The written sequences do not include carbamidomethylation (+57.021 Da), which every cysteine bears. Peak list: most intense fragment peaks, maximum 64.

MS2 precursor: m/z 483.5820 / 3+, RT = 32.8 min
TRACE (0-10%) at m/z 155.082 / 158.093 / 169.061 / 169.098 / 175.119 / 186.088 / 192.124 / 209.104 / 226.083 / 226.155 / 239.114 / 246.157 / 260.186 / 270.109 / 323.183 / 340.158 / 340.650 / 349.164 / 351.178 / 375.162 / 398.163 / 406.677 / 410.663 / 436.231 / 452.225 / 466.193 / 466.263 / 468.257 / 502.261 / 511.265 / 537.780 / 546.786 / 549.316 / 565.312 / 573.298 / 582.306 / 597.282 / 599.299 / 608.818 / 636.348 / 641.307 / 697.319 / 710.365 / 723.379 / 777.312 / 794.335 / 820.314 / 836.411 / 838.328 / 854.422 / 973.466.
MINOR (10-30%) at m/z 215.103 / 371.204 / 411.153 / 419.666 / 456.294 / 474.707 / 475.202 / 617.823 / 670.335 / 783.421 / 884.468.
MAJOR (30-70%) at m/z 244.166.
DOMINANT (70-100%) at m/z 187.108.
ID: DVAAAHTLAMSHPK [0.99]
Formula: C62H101N19O19S
Theoretical neutral mass: 1447.7242 Da
Neutral mass: 1447.724 Da
Residues whose order the peaks leave open: D1-V2, S11-H12, P13-K14
Ion assignments:
187.108: a2
209.104: int(AH)
215.103: b2
226.155: y2-H2O
239.114: int(HT)
244.166: y2
351.178: int(AAAH)
468.257: y4
502.261: y9-H2O++
511.265: y9++
537.780: y10-H2O++
546.786: y10++
573.298: y11-H2O++
582.306: y11++
599.299: y5
608.818: y12-H2O++
617.823: y12++
670.335: y6
783.421: y7
884.468: y8

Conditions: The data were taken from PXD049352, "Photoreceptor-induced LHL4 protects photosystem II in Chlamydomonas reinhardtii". Organism(s): Chlamydomonas reinhardtii. The digest was prepared with trypsin. Acquisition was done on Orbitrap Exploris 480.